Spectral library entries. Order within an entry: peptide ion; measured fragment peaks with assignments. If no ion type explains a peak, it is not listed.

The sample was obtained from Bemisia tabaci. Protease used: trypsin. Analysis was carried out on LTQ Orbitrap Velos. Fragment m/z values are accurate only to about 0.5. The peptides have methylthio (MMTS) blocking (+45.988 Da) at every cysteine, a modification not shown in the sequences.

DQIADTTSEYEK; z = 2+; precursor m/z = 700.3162
226.06 <4> b2-H2O, 244.16 <27> b2, 357.42 <24> b3, 428.37 <12> b4, 439.35 <9> y3, 543.20 <7> b5, 568.18 <7> y4, 569.35 <3> y4 13C
578.88 <4> y10++, 644.30 <7> b6, 655.28 <19> y5, 656.43 <5> y5 13C, 691.21 <19> precursor-H2O++, 727.29 <4> b7-H2O, 745.28 <5> b7, 756.30 <17> y6
757.28 <4> y6 13C, 857.30 <21> y7, 858.26 <6> y7 13C, 943.31 <3> b9-H2O, 954.34 <5> y8-H2O, 961.22 <4> b9, 972.29 <52> y8, 973.29 <17> y8 13C
1043.27 <100> y9, 1044.26 <32> y9 13C, 1124.30 <4> b10, 1138.34 <4> y10-H2O, 1156.38 <44> y10, 1157.47 <16> y10 13C, 1253.35 <5> b11
Chance of being right: 99%